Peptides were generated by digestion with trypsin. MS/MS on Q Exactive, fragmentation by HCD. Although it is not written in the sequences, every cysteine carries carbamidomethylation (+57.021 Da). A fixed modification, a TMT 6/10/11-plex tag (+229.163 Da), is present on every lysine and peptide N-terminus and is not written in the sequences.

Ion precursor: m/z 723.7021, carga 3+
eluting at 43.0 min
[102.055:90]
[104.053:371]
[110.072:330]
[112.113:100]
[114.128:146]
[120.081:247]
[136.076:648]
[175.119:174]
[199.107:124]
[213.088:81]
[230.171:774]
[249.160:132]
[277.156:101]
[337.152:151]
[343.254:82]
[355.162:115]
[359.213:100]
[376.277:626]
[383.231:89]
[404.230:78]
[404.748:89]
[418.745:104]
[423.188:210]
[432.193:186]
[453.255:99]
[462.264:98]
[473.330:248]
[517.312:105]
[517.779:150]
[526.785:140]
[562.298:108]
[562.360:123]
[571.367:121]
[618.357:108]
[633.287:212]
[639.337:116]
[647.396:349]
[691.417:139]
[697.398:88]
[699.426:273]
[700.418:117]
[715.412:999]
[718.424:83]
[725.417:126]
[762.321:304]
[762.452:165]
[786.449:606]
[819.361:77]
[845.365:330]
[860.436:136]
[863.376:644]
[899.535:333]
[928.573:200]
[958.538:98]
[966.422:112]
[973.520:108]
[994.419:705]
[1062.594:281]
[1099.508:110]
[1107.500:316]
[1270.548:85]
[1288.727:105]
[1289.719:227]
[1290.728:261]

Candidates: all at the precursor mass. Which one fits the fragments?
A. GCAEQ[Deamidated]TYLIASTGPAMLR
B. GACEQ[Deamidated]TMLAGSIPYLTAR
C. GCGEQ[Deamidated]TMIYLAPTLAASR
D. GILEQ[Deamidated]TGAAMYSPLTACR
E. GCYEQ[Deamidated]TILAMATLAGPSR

GCGEQ[Deamidated]TMIYLAPTLAASR, labeled C.

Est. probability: 99%
Peak labels:
| m/z | ion |
|---|---|
| 102.055 | immonium E |
| 104.053 | immonium M |
| 136.076 | immonium Y |
| 175.119 | y1 |
| 199.107 | int(PT) |
| 230.171 | whole tag |
| 249.160 | int(IY-CO) |
| 277.156 | int(IY) |
| 383.231 | int(LAPT) |
| 404.230 | y4 |
| 517.312 | y5 |
| 618.357 | y6 |
| 633.287 | b4 |
| 697.398 | y7-H2O |
| 715.412 | y7 |
| 762.321 | b5 |
| 786.449 | y8 |
| 845.365 | b6-H2O |
| 863.376 | b6 |
| 899.535 | y9 |
| 966.422 | a7 |
| 994.419 | b7 |
| 1062.594 | y10 |
| 1107.500 | b8 |